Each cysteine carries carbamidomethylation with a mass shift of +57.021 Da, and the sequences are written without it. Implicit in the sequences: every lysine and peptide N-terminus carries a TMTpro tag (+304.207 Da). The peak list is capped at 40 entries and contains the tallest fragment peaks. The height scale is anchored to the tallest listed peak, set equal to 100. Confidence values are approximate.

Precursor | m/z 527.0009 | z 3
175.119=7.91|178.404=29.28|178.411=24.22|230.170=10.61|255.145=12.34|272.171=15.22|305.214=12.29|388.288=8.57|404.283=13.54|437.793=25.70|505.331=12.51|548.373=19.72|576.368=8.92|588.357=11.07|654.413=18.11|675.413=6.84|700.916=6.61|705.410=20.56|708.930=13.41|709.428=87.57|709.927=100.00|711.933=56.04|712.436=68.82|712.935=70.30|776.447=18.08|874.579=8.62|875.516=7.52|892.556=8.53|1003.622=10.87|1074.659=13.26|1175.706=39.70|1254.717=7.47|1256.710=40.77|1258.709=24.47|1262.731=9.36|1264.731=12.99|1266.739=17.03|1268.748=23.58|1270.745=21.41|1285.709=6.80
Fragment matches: 175.119 = y_1, 255.145 = y_2-NH3, 272.171 = y_2, 305.214 = whole tag, 404.283 = b_1, 437.793 = y_5²⁺, 505.331 = b_2, 548.373 = a_3, 576.368 = b_3, 588.357 = y_8²⁺, 654.413 = b_7²⁺, 705.410 = b_4, 776.447 = b_5, 874.579 = y_5, 875.516 = b_6, 1003.622 = y_6, 1074.659 = y_7, 1175.706 = y_8
Candidate: VTAEAVKPR
Estimated probability: 99%
Runners-up: none close
PTMs: only the fixed ones
Formula: C58[13C]14H125N15[15N]4O19
Monoisotopic mass: 1577.9750 Da
Precursor error: +3.7 ppm
Cleavages seen: 8 of 8
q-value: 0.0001
From protein: Leucine-rich repeat-containing protein 42 (LRRC42, Q9Y546)
Residues: 317-325
Organism: Homo sapiens
Measured neutral mass: 1577.981 Da
Residues whose order the peaks leave open: none

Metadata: Source species: Homo sapiens. Digest: trypsin. The instrument in this experiment was Orbitrap Fusion Lumos; ions were fragmented by HCD.